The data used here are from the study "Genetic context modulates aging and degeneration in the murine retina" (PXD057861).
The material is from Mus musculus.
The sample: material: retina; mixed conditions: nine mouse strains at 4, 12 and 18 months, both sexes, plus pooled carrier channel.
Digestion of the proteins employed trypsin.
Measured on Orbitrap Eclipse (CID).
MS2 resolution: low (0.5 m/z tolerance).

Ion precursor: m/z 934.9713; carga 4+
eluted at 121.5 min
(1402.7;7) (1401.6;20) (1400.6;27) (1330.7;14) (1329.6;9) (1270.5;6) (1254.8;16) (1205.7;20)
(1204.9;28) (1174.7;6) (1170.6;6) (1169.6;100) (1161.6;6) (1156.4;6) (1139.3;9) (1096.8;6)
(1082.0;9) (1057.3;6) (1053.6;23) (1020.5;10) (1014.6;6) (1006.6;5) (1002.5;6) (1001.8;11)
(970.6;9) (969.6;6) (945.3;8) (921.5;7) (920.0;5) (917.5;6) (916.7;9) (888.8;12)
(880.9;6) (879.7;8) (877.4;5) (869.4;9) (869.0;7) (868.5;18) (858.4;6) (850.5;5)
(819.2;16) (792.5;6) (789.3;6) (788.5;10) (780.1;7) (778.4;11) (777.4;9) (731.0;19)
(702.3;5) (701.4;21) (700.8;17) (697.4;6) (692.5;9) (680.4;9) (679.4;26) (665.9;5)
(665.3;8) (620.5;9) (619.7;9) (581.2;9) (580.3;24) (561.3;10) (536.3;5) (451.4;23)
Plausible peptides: {"(+304.21)-FMNSGQTC(+57.02)VAPDYILC(+57.02)DPSIQNEIVEK(+304.21)": "90%"}
Modified residues: a TMTpro tag on the N-terminus, carbamidomethylation on C8, carbamidomethylation on C16 and a TMTpro tag on K27
Elemental formula: C150[13C]14H260N36[15N]4O52S3
Calculated mass: 3735.8444 Da
Share of listed intensity explained: 52%
Cleavages seen: 14 of 26
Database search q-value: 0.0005
Source protein: Aldehyde dehydrogenase, dimeric NADP-preferring (Aldh3a1, P47739)
Location: 237-263
Organism: Mus musculus
Measured neutral mass: 3735.856 Da
Order not fixed by the main ion series: F1-N3, S4-Q6, T7-V9, P11-Y13, P18-N22
Identified fragments: 451.4 [y1], 580.3 [y2], 581.2 [y2 13C], 679.4 [y3], 680.4 [y3 13C], 697.4 [b3], 731.0 [y10^2], 788.5 [y11^2], 792.5 [y4], 868.5 [y12^2], 888.8 [b13^2], 921.5 [y5], 945.3 [b14^2], 969.6 [b6], 1001.8 [b15^2], 1082.0 [b16^2], 1139.3 [b17^2], 1169.6 [y17^2], 1204.9 [y18^2], 1329.6 [b9], 1400.6 [b10], 1401.6 [b10 13C]